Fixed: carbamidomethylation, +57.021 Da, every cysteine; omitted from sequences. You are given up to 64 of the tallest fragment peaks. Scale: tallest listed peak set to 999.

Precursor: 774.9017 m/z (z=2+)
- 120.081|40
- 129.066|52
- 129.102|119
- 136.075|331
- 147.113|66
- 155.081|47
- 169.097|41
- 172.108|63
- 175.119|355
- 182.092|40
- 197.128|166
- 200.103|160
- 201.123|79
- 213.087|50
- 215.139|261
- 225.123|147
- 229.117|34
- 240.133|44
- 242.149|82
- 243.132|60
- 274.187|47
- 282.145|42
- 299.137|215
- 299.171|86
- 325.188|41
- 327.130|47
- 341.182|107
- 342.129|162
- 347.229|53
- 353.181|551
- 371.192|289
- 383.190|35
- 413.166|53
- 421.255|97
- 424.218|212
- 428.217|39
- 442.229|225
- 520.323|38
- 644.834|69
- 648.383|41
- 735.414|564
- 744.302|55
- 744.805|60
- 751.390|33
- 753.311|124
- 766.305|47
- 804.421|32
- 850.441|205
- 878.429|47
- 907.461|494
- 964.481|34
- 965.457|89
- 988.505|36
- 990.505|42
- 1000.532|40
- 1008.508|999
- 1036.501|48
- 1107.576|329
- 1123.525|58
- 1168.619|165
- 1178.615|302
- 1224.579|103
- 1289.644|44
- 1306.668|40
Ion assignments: y(1) +R = 175.119 | y(2) +V = 274.187 | y(3) +F = 421.255 | y(4) +V = 520.323 | y(5) +Q = 648.383 | y(6) +S = 735.414 | y(7) +N(deam) = 850.441 | y(8) +G = 907.461 | y(9) +T = 1008.508 | y(10) +V = 1107.576 | y(11) +A = 1178.615 | y(12) +Q = 1306.668 | b(2) +EI = 243.132 | b(3) +Q = 371.192 | b(4) +A = 442.229 | y(9)-H2O = 990.505 | y(12)-NH3 = 1289.644 | y(12)-H2O(2+) = 644.834 | b(2)-H2O = 225.123 | b(3)-H2O = 353.181 | b(4)-H2O = 424.218 | a(2) = 215.139 | internal QA-CO = 172.108 | internal QA = 200.103 | internal VT = 201.123 | internal IQ = 242.149 | internal QAV = 299.171 | immonium F = 120.081
Top hit: EIQAVTGN(deam)SQVFVR
P(correct): 99%
Chemical formula: C67H109N19O23; Calculated monoisotopic mass: 1547.7944 Da; Error: -3.6 ppm; Matched intensity: 68%; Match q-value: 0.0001; From protein: Retinol dehydrogenase 11 (Rdh11, Q9QYF1); Location: 81-94; Species: Mus musculus

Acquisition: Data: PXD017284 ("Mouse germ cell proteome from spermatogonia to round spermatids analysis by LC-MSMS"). Source organism: Mus musculus. Sample conditions: material: male germ cells; time: round spermatids; fraction: fraction 1. The peptides result from digestion with trypsin. Spectra from Q Exactive HF, fragmentation method HCD.